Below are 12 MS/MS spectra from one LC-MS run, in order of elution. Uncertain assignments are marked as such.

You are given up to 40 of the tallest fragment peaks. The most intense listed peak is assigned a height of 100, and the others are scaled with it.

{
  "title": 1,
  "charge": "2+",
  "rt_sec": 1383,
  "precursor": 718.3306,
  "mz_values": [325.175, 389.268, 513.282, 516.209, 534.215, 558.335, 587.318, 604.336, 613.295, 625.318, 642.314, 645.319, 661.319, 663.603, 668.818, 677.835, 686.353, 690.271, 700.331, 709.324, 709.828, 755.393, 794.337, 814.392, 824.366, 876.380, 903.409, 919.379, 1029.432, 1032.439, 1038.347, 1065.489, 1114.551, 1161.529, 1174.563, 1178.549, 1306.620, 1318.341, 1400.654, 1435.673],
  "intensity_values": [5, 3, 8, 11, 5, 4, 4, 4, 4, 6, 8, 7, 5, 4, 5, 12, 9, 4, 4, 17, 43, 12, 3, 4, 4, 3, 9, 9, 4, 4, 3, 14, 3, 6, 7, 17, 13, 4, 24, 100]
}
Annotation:
| m/z | ion |
|---|---|
| 513.282 | y4 |
| 642.314 | y5 |
| 755.393 | y6 |
| 1065.489 | y8 |
| 1178.549 | y9 |
| 1306.620 | y10 |
| 534.215 | b4 |
| 794.337 | b6 |
| 1114.551 | y9-64 |
| 1161.529 | y9-17 |
| 516.209 | b4-18 |
| 709.324 | prec-18^2 |
| 709.828 | prec-17^2 |
Top hit: EQIM(diox)M(ox)LEHTQK
Confidence: 90%
Alternatives: none
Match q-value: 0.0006
Protein: Guanylate-binding protein 6 (GBP6, Q6ZN66)
Order not shown by the fragments: H8-K11

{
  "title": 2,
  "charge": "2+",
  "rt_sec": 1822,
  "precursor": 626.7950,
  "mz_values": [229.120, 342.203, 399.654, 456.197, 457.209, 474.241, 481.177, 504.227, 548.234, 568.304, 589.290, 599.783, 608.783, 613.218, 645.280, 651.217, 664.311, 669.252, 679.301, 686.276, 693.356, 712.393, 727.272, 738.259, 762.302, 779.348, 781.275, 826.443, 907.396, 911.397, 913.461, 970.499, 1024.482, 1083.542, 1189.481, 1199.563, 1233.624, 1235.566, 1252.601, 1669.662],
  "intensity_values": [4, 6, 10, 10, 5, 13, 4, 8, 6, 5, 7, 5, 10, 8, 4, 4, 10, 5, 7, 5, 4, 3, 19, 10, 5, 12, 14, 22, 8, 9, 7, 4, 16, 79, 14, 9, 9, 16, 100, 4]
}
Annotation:
| m/z | ion |
|---|---|
| 474.241 | y4 |
| 613.218 | y5 |
| 727.272 | y6 |
| 399.654 | y7^2 |
| 911.397 | y8 |
| 456.197 | y8^2 |
| 1024.482 | y9 |
| 229.120 | b2 |
| 342.203 | b3 |
| 779.348 | b7 |
| 907.396 | b8 |
| 457.209 | y4-17 |
| 781.275 | y7-17 |
| 504.227 | y9-17^2 |
Top hit: VEIIANDQGNR, carrying an aluminium ion in place of three protons (+23.958 Da) at an undetermined site
Confidence: 70%
Alternatives: VEILANDQGNR plus an aluminium ion in place of three protons (+23.958 Da), site not determined (15%)

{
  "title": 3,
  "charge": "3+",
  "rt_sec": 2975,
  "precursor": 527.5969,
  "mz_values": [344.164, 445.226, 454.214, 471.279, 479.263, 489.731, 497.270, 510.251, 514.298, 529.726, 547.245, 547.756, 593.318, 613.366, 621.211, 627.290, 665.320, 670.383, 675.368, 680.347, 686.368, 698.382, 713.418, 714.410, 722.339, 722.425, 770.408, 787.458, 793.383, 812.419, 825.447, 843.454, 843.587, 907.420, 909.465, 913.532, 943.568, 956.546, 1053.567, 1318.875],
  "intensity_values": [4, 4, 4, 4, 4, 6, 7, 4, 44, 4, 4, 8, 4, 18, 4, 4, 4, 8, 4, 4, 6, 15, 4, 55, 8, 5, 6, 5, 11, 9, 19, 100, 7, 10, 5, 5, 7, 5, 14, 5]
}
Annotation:
| m/z | ion |
|---|---|
| 722.339 | b6 |
| 793.383 | b7 |
| 907.420 | b8 |
| 454.214 | b8^2 |
| 489.731 | b9^2 |
| 547.245 | b10^2 |
| 471.279 | y4-17 |
| 770.408 | y7-18 |
Top hit: VRALEEANADLEVK plus an aluminium ion in place of three protons (+23.958 Da), site not determined
Confidence: 40%
Alternatives: none

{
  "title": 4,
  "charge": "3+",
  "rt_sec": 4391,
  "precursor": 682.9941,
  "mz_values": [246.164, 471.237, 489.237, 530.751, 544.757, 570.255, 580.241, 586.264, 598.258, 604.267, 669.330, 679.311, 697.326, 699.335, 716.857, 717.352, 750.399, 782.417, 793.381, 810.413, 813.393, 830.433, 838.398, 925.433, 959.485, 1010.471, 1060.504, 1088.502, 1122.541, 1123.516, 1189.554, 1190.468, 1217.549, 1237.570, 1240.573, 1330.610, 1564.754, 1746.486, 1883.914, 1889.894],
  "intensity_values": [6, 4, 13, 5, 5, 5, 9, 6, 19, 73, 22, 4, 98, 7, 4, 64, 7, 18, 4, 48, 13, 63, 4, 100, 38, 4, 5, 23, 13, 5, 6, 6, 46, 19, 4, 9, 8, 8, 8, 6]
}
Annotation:
| m/z | ion |
|---|---|
| 489.237 | y4 |
| 604.267 | y5 |
| 717.352 | y6 |
| 830.433 | y7 |
| 959.485 | y8 |
| 1122.541 | y9 |
| 1237.570 | y10 |
| 598.258 | b6 |
| 697.326 | b7 |
| 810.413 | b8 |
| 925.433 | b9 |
| 1088.502 | b10 |
| 544.757 | b10^2 |
| 1217.549 | b11 |
| 1330.610 | b12 |
| 471.237 | y4-18 |
| 586.264 | y5-18 |
| 699.335 | y6-18 |
| 716.857 | y12-17^2 |
| 580.241 | b6-18 |
| 679.311 | b7-18 |
| 793.381 | b8-17 |
| 669.330 | a7 |
| 782.417 | a8 |
| 1060.504 | a10 |
| 1189.554 | a11 |
Top hit: RAED(-h2o)GSVIDYELIDQDAR
Confidence: 35%
Alternatives: RAEDGS(-h2o)VIDYELIDQDAR (25%); RAE(-h2o)DGSVIDYELIDQDAR (25%)
Protein: Annexin A2 (ANXA2, P07355)

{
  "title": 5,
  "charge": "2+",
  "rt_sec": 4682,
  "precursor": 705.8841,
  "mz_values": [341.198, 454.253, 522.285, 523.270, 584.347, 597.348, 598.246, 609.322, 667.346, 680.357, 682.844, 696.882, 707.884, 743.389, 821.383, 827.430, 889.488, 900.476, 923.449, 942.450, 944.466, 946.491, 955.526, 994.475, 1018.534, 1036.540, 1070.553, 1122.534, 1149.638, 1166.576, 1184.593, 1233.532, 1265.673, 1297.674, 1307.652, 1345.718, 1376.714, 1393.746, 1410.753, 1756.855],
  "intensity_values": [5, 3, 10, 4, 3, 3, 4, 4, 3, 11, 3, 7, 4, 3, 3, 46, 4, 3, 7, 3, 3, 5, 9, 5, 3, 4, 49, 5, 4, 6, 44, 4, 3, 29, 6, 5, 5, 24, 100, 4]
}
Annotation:
| m/z | ion |
|---|---|
| 522.285 | y4 |
| 609.322 | y5 |
| 680.357 | y6 |
| 827.430 | y7 |
| 955.526 | y8 |
| 1070.553 | y9 |
| 1184.593 | y10 |
| 1297.674 | y11 |
| 584.347 | b5 |
| 889.488 | b8 |
| 1036.540 | b9 |
| 1149.638 | b10 |
| 1166.576 | y10-18 |
| 1018.534 | b9-18 |
| 696.882 | prec-18^2 |
| 1410.753 | prec |
Top hit: LLNN(deam)KFASFIDK
Confidence: 85%
Alternatives: LLN(deam)NKFASFIDK (15%)
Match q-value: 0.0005
Protein: Keratin, type II cytoskeletal 4 (KRT4, P19013)
Order not shown by the fragments: D11-K12

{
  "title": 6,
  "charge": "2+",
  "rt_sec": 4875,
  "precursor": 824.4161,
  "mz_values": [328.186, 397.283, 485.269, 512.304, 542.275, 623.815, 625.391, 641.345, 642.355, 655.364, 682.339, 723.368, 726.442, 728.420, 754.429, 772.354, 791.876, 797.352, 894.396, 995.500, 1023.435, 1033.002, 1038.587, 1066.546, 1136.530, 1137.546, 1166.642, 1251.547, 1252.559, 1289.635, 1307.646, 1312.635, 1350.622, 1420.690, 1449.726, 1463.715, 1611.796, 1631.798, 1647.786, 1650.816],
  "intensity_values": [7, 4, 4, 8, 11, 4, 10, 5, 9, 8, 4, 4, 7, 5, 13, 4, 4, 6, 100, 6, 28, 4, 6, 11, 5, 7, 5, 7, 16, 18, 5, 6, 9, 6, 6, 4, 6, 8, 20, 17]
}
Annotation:
| m/z | ion |
|---|---|
| 797.352 | y7 |
| 894.396 | y8 |
| 1023.435 | y9 |
| 1136.530 | y10 |
| 1251.547 | y11 |
| 1350.622 | y12 |
| 1463.715 | y13 |
| 397.283 | b4 |
| 512.304 | b5 |
| 625.391 | b6 |
| 754.429 | b7 |
| 726.442 | a7 |
| 328.186 | internal LVD |
Top hit: AILVDLEPGTM(diox)DSVR
Confidence: 85%
Alternatives: none
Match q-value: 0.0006
Order not shown by the fragments: A1-I2, G9-R15

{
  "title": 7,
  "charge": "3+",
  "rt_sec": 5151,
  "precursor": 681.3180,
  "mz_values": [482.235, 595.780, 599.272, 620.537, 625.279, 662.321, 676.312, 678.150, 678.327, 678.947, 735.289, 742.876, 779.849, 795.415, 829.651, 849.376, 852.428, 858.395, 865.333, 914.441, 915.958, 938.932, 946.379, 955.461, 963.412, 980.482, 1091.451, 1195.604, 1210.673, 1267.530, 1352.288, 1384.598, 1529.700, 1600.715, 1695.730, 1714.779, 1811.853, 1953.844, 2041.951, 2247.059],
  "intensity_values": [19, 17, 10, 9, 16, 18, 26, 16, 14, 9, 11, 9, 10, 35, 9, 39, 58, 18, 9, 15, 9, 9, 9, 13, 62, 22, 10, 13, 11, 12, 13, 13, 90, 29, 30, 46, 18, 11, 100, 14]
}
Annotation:
| m/z | ion |
|---|---|
| 795.415 | y6 |
| 852.428 | y7 |
| 980.482 | y8 |
| 1529.700 | y13 |
| 1600.715 | y14 |
| 1714.779 | y15 |
| 914.441 | y16^2 |
| 963.412 | b9 |
| 482.235 | y8-17^2 |
| 849.376 | y15-17^2 |
| 946.379 | b9-17 |
| 2041.951 | prec |
Top hit: VDINAPDVDVQGPDWHLK + an aluminium ion in place of three protons (+23.958 Da) (site open)
Confidence: 40%
Alternatives: none

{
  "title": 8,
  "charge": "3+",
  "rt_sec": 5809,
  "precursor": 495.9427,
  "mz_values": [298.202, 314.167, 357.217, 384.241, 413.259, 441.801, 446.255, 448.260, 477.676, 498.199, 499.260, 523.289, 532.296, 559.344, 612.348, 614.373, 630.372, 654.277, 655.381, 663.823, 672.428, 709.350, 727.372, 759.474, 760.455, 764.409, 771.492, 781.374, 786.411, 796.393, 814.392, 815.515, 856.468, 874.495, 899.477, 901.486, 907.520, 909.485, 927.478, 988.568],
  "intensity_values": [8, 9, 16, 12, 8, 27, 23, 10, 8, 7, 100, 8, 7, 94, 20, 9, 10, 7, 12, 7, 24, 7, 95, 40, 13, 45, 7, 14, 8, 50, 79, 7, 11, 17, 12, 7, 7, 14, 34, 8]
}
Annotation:
| m/z | ion |
|---|---|
| 446.255 | y4 |
| 559.344 | y5 |
| 672.428 | y6 |
| 759.474 | y7 |
| 874.495 | y8 |
| 384.241 | b3 |
| 499.260 | b4 |
| 612.348 | b5 |
| 727.372 | b6 |
| 814.392 | b7 |
| 927.478 | b8 |
| 357.217 | y3-18 |
| 856.468 | y8-18 |
| 709.350 | b6-18 |
| 796.393 | b7-18 |
| 909.485 | b8-18 |
| 786.411 | a7 |
Top hit: RNLDLDSIIAEVK
Confidence: 99%
Alternatives: none
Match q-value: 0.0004
Order not shown by the fragments: R1-L3, A10-K13

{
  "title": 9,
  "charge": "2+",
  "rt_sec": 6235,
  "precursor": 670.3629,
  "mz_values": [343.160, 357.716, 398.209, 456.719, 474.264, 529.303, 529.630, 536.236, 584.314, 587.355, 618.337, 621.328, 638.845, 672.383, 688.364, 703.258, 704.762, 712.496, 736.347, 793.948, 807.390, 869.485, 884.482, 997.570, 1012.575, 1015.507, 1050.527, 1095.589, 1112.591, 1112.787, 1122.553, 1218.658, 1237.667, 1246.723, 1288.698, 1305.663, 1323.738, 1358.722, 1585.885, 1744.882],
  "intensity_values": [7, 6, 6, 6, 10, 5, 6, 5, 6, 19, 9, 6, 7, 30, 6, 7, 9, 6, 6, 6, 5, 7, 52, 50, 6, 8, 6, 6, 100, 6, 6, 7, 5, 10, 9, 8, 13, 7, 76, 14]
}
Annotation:
| m/z | ion |
|---|---|
| 474.264 | y4 |
| 587.355 | y5 |
| 884.482 | y8 |
| 997.570 | y9 |
| 1112.591 | y10 |
| 343.160 | b3 |
| 536.236 | b5-17 |
| 736.347 | b7-17 |
Top hit: NLDLD(-h2o)SIIAEVR
Confidence: 35%
Alternatives: NLDLDS(-h2o)IIAEVR (5%)

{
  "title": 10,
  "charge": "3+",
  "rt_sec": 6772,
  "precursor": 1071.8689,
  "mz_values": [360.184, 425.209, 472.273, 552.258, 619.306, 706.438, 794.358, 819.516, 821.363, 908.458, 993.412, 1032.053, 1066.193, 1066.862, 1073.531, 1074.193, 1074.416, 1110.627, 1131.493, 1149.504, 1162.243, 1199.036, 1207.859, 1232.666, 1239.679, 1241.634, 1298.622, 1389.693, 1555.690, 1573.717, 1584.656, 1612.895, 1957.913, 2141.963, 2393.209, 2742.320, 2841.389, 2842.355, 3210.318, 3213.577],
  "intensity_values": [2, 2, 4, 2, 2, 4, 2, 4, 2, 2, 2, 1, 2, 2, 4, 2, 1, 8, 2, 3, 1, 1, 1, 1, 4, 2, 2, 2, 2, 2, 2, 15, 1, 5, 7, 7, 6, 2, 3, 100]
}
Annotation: no assignments
Top hit: no confident match

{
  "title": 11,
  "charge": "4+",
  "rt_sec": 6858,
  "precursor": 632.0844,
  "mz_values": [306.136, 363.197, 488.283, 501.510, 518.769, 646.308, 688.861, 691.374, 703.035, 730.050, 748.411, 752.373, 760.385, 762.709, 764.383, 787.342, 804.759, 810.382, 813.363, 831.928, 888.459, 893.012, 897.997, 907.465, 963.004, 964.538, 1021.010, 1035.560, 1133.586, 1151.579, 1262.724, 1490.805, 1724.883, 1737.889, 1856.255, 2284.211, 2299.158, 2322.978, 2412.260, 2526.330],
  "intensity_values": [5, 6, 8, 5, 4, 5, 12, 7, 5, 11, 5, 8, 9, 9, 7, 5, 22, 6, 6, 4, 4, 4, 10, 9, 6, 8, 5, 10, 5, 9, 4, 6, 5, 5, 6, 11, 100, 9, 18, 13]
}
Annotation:
| m/z | ion |
|---|---|
| 646.308 | y5 |
| 1133.586 | y9 |
| 688.861 | y11^2 |
| 1035.560 | y17^2 |
| 2299.158 | y19 |
| 2412.260 | y20 |
| 804.759 | y20^3 |
| 518.769 | b9^2 |
| 888.459 | y7-18 |
| 963.004 | y16-17^2 |
| 488.283 | internal VQFL |
Top hit: LLN(deam)NKFASFIDKVQFLEQQNK
Confidence: 15%
Alternatives: LLNN(deam)KFASFIDKVQFLEQQNK (10%); LLNNKFASFIDKVQFLEQQNK isolated at M+1 (10%)

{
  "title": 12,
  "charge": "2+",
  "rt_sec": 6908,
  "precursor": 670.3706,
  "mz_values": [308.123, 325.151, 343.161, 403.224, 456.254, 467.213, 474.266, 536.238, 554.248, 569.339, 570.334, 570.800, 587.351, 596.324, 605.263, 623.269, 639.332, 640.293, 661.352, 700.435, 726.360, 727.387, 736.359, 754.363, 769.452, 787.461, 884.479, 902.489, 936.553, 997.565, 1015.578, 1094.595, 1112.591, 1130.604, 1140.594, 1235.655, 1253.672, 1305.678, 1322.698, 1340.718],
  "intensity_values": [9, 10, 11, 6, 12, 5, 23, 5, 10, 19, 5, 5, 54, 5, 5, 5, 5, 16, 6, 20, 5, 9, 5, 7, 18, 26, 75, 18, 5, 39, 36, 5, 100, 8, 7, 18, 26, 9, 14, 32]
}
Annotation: no assignments
Top hit: no reliable match

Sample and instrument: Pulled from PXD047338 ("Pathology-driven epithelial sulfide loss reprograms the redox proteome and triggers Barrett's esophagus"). This one is from Homo sapiens. The study examines protein persulfidation and total proteome changes in esophageal epithelium across healthy squamous, reflux-exposed (GERD) and metaplastic (Barrett's esophagus) tissue from patients. Experimental models altering hydrogen sulfide levels are also used. Conditions of this sample: material: esophageal biopsy. The protease used was trypsin. The mass spectrometer used for acquisition was timsTOF Pro 2.